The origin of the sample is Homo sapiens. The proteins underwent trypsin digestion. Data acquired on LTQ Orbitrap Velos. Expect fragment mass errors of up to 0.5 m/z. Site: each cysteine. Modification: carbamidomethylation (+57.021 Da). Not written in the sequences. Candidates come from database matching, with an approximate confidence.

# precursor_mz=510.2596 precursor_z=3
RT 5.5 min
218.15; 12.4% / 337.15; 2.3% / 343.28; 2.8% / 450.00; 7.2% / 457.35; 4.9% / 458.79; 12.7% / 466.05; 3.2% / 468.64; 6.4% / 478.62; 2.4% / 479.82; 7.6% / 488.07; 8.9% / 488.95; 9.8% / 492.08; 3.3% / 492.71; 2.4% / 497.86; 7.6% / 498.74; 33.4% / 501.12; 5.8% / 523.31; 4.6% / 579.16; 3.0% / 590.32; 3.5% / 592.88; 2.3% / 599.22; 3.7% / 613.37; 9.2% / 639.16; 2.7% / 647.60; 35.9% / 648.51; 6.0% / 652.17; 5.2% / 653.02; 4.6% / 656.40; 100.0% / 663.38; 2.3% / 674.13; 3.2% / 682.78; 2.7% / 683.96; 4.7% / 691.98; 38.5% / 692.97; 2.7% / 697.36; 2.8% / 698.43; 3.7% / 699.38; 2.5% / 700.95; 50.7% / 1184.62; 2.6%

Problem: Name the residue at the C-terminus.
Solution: K (lysine).

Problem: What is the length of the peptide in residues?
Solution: Its length is 13 residues.

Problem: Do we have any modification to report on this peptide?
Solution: Modifications to report: none.

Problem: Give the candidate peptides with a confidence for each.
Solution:
* KPEEESPRKDDAK [0.99]

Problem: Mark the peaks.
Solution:
218.15 y2
337.15 b3-18
458.79 y8^2
523.31 y9^2
613.37 b5
647.60 b11-18^2
652.17 y11^2
656.40 b11^2
682.78 b12-18^2
691.98 b12^2
700.95 y12^2